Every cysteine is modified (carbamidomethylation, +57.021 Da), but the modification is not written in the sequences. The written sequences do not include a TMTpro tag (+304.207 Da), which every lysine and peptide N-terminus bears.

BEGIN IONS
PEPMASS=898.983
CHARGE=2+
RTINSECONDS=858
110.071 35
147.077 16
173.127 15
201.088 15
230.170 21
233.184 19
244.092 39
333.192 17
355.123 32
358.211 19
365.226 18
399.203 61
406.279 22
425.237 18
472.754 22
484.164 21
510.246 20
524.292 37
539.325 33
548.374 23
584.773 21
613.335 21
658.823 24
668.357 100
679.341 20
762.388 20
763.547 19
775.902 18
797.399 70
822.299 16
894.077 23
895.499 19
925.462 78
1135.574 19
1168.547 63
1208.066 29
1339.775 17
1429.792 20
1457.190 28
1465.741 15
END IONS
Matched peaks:
539.325  b2
668.357  b3
797.399  b4
925.462  b5
1168.547  b7
1465.741  b10
Best match: YAEEQQDLALLSI
Reliability: very strong, 99%
Other candidates: n/a
Monoisotopic mass: 1795.9528 Da
Intensity explained: 31%
Bonds covered: 6 of 12
Neutral mass: 1795.951 Da
Termini: one end was not made by the enzyme

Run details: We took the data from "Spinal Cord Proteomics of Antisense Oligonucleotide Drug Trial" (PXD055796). Source species: Homo sapiens. The sample: run type: fraction series; material: spinal cord tissue; extract: high-pH reversed-phase peptide fraction; fraction: 56. Digestion protease: trypsin. Instrument = Orbitrap Astral; fragmentation = HCD.